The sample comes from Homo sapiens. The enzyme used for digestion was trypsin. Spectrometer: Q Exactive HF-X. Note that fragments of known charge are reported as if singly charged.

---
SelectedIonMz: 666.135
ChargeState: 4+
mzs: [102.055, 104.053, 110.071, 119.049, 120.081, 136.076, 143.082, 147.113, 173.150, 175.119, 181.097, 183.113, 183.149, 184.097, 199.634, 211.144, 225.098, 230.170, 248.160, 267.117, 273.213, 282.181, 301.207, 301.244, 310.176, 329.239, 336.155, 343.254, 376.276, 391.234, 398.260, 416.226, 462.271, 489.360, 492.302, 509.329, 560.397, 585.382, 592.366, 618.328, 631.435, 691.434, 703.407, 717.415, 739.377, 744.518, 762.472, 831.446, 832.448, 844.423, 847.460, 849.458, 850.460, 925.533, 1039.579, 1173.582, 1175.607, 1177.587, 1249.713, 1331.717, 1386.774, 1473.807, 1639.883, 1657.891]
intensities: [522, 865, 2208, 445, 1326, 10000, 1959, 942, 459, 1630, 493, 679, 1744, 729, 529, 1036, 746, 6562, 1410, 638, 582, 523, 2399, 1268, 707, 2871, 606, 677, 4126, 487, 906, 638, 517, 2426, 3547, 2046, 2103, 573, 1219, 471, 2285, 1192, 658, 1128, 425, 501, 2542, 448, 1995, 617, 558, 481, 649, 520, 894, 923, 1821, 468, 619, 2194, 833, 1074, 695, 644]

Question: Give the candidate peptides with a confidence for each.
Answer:
* (tmt)-APPPVAYNPIHSPSYPLAALK(tmt) - secure, 99%

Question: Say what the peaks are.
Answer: immonium H at 110.071, immonium Y at 136.076, internal AA at 143.082, internal PI-CO at 183.149, internal PI at 211.144, internal HS at 225.098, whole tag at 230.170, a_1 at 273.213, internal PLA at 282.181, b_1 at 301.207, y_1 at 376.276, internal PPPV at 391.234, b_2 at 398.260, internal PPPVA at 462.271, y_2 at 489.360, y_3 at 560.397, b_4 at 592.366, y_4 at 631.435, b_5 at 691.434, y_5 at 744.518, b_6 at 762.472, b_7 at 925.533, b_8 at 1039.579, b_10 at 1249.713, b_11 at 1386.774, b_12 at 1473.807, b_14-H2O at 1639.883, b_14 at 1657.891

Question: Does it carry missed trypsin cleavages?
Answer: None present.